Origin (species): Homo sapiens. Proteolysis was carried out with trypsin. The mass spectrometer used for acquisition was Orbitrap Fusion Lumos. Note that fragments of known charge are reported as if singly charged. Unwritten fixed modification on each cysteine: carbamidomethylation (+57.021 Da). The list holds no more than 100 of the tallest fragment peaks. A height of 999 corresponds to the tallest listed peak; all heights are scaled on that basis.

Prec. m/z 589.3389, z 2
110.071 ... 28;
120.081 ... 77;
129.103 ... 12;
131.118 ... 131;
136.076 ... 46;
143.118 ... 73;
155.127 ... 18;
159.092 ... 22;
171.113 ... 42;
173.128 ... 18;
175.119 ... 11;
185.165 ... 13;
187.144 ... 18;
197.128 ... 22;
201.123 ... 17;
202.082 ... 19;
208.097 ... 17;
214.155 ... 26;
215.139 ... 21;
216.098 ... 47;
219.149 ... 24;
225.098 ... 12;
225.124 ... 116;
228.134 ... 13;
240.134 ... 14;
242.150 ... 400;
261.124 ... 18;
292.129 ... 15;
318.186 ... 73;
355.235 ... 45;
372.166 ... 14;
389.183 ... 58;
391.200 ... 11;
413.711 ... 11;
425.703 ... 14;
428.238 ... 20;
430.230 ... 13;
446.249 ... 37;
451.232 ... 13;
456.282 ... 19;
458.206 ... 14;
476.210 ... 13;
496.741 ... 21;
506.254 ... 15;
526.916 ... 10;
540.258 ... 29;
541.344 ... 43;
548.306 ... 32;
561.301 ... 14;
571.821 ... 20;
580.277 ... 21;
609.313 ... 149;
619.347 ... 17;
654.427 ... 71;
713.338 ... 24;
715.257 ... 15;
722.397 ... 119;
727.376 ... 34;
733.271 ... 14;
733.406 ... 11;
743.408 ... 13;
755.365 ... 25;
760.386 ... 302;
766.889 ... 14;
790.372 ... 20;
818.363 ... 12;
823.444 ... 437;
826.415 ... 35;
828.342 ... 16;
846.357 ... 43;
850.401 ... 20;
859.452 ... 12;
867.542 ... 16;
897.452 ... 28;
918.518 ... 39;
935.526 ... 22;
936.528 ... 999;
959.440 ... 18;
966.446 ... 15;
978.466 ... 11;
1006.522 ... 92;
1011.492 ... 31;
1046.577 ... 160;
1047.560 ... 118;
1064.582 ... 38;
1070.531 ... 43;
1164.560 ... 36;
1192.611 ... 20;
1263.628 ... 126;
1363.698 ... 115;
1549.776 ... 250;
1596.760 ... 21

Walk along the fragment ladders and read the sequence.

The precursor sits at m/z 589.3389 with charge 2+, so the neutral mass is 1176.663 Da.

Reading from the C-terminal end, the y series starts at water plus a proton (19.018):
y1 155.127: +136.109 = K(+8.01)
y3 446.249: +291.122 = a gap that could be Q + Y
y4 609.313: +163.064 = Y
y5 722.397: +113.084 = L/I
y6 823.444: +101.047 = T
y7 936.528: +113.084 = L/I
y8 1064.582: +128.054 = Q
Gap from the last y ion to MH+: 113.09 = L/I

The b-ion series, read from the N-terminus, with a start of 1.007 (one proton):
b2 242.150: +241.143 = a gap that could be L/I + Q
b3 355.235: +113.085 = L/I
b4 456.282: +101.047 = T

From these steps alone: LQLTLY[gap 291.122]K(+8). Leu and Ile weigh the same, so both are written L.

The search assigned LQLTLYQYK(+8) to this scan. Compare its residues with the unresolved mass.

291.122: QY, 291.122 by calculation
Its calculated mass is 1176.663 Da, and the precursor gives 1176.663.

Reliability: 99%
Labelled peaks: 155.13 -> y1 | 446.25 -> y3 | 609.31 -> y4 | 722.40 -> y5 | 823.44 -> y6 | 936.53 -> y7 | 1064.58 -> y8 | 242.15 -> b2 | 355.24 -> b3 | 456.28 -> b4 | 428.24 -> y3-18 | 918.52 -> y7-18 | 1046.58 -> y8-18 | 1047.56 -> y8-17 | 225.12 -> b2-17 | 1006.52 -> b8-17 | 214.16 -> a2 | 187.14 -> internal-LT-28 | 197.13 -> internal-LT-18 | 215.14 -> internal-LT | 292.13 -> internal-YQ | 136.08 -> Imm-Y